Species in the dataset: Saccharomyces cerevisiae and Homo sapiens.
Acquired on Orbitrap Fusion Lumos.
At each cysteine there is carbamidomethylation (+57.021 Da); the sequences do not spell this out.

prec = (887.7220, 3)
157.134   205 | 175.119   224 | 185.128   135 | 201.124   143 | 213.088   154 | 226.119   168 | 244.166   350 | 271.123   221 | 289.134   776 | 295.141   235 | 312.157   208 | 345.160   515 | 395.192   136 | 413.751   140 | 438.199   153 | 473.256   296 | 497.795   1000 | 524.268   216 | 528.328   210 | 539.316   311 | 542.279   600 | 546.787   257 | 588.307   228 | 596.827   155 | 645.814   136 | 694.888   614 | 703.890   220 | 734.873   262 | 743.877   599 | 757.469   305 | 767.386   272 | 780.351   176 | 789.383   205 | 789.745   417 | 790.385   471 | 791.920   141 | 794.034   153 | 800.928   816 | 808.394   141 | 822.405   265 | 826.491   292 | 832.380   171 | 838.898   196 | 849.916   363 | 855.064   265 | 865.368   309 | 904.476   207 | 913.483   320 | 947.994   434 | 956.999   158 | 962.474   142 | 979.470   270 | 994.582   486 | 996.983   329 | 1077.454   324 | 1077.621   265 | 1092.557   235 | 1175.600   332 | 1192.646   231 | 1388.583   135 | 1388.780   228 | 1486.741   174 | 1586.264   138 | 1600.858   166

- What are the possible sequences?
  IACKS[Phospho]PQPDPVDT[Phospho]PAS[Phospho]TKQRPK (95%); alternatively IACKS[Phospho]PQPDPVDT[Phospho]PAST[Phospho]KQRPK (5%)
The fragments leave the site open.

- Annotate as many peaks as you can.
  157.134 a(2)
185.128 b(2)
213.088 internal-PD
226.119 internal-PQ
244.166 y(2)
289.134 internal-CK
312.157 internal-DPV
345.160 b(3)
413.751 y(7)-98^2
438.199 internal-PQPD
473.256 b(4)
497.795 y(9)-98^2
528.328 y(4)
542.279 b(5)-98
546.787 y(9)^2
588.307 b(11)-98^2
645.814 b(12)-98^2
743.877 y(13)-98^2
757.469 y(6)
767.386 b(7)-98
826.491 y(7)-98
849.916 y(15)-98^2
855.064 p-98^3
865.368 b(7)
962.474 y(17)-98^2
979.470 b(9)-98
994.582 y(9)-98
1077.454 b(9)
1092.557 y(9)
1175.600 b(11)-98
1388.583 b(12)
1486.741 y(13)-98

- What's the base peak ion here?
  m/z 497.795 = y(9)-98^2; the last 9 residues (PASTKQRPK), charge 2+ after loss of phosphoric acid.

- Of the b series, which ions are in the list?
  b2, b3, b4, b7, b9 and b12.

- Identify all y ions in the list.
  y2, y4, y6 and y9.